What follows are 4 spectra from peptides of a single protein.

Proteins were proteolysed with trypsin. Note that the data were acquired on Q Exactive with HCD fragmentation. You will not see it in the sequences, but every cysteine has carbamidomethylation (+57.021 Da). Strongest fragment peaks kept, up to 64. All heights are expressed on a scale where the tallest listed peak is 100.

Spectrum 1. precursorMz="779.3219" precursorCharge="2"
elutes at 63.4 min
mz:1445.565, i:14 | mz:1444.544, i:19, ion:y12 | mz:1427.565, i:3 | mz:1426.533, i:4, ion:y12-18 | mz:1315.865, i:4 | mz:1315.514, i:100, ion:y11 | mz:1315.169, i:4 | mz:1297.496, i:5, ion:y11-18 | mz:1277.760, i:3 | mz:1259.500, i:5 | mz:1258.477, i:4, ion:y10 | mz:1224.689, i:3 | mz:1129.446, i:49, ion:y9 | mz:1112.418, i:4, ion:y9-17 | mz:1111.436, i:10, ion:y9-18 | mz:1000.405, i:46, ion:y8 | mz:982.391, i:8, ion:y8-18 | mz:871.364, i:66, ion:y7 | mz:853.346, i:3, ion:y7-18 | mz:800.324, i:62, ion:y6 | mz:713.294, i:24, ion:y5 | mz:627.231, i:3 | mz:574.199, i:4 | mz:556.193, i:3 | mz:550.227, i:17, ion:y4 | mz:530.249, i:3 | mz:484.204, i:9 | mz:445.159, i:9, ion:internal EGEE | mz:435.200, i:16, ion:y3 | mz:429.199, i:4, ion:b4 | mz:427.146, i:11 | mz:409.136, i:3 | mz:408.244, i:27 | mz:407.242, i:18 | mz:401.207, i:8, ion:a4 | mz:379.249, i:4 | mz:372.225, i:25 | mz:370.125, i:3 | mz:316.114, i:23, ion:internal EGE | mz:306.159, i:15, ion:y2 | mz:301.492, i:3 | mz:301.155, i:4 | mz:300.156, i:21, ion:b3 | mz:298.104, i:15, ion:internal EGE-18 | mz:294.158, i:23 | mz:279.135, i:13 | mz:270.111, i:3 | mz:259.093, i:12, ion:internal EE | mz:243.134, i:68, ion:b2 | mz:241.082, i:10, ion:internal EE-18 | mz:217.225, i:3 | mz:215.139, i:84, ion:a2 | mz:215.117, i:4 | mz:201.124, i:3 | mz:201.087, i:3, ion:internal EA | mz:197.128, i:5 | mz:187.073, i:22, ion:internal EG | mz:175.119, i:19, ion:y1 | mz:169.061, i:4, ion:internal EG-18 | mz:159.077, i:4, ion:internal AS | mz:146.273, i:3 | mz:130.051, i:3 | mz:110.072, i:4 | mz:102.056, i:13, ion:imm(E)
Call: IEGEEEASYDEMR - 0.99

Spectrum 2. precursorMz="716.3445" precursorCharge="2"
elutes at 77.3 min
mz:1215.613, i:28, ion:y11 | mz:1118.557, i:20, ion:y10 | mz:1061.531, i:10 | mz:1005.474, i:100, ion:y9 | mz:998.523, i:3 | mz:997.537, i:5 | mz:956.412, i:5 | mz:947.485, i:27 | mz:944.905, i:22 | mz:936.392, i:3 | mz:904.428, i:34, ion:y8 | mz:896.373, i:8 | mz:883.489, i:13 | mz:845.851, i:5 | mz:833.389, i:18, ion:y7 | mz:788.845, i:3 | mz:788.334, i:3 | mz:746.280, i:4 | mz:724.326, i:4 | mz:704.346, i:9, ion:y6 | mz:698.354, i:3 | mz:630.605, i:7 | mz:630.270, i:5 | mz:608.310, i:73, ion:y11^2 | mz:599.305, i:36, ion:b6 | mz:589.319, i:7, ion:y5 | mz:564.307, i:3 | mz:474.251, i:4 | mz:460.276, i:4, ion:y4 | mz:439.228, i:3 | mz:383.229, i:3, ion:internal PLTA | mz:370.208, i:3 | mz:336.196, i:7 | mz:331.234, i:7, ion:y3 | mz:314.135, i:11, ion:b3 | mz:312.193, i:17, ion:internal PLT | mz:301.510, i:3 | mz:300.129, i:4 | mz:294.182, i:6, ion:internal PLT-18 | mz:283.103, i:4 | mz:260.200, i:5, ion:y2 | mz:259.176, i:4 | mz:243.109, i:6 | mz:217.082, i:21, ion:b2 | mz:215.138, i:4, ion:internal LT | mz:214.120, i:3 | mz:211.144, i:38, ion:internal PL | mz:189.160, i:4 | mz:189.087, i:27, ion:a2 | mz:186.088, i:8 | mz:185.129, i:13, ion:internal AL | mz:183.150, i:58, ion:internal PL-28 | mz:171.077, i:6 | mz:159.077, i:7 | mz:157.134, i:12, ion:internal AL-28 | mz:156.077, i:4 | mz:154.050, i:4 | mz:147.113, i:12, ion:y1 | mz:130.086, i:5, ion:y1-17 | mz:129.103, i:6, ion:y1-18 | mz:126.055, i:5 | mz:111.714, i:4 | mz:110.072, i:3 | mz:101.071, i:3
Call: SEPLTAEDEEALK - 0.99

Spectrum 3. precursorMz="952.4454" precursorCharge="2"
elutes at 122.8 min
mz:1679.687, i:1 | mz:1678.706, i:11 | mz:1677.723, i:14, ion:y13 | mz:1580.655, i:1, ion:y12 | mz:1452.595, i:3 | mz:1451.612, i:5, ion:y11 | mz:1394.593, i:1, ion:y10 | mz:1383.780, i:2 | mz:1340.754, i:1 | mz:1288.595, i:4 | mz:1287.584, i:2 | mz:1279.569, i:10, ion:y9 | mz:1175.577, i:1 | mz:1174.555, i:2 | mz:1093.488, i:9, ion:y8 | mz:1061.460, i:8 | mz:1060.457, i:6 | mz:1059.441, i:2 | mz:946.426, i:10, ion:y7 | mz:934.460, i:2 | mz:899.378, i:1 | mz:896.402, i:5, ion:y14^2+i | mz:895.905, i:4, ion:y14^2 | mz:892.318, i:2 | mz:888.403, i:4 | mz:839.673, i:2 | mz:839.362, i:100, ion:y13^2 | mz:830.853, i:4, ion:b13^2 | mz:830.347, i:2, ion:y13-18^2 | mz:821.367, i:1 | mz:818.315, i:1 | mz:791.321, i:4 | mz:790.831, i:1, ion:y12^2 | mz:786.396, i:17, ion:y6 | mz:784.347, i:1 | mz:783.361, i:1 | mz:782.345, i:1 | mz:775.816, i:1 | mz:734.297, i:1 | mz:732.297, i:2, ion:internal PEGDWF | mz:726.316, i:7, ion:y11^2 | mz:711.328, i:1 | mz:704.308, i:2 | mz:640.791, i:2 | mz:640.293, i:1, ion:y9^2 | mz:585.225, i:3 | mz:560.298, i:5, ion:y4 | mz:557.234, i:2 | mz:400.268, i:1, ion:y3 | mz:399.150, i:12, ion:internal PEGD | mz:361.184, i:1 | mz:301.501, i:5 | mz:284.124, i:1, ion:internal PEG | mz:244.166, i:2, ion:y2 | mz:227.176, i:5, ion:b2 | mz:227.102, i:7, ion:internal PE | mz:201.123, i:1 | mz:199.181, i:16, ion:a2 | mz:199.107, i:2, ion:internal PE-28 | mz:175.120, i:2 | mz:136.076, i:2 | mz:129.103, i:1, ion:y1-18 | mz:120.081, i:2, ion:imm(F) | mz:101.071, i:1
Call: IIPEGDWFCPECRPK - 0.99

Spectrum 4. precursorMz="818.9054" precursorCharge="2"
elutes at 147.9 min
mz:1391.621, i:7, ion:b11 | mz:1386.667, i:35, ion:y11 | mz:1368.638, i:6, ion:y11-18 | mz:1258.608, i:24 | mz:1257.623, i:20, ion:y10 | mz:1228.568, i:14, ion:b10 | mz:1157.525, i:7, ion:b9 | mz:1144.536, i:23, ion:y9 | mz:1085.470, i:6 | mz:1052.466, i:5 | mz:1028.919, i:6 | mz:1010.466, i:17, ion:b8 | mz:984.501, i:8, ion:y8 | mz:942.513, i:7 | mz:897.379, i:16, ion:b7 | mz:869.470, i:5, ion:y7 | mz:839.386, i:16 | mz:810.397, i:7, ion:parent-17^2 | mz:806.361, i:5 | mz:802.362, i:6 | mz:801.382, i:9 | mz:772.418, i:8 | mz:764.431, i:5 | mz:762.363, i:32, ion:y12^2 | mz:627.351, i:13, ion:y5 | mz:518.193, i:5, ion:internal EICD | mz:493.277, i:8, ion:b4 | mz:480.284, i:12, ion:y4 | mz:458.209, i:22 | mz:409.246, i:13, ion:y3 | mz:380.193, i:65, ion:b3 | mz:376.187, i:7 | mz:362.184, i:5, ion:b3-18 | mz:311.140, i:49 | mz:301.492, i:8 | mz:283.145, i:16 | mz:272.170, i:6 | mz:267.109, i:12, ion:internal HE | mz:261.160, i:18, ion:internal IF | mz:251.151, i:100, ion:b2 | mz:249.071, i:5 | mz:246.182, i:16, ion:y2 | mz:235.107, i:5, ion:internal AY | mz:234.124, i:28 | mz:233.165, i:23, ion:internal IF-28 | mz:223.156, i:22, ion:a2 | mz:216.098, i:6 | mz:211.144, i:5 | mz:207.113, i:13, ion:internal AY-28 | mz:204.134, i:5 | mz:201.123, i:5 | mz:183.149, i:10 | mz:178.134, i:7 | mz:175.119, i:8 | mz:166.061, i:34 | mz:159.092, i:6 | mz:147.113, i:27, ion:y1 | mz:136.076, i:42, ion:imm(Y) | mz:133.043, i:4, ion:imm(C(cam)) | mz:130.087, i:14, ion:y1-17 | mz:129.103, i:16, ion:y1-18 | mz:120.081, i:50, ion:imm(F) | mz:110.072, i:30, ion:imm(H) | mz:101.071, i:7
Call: LHEICDEIFAYVK - 0.99

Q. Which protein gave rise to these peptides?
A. Bromodomain adjacent to zinc finger domain protein 1A (BAZ1A, A0A8V0XR86, Gallus gallus).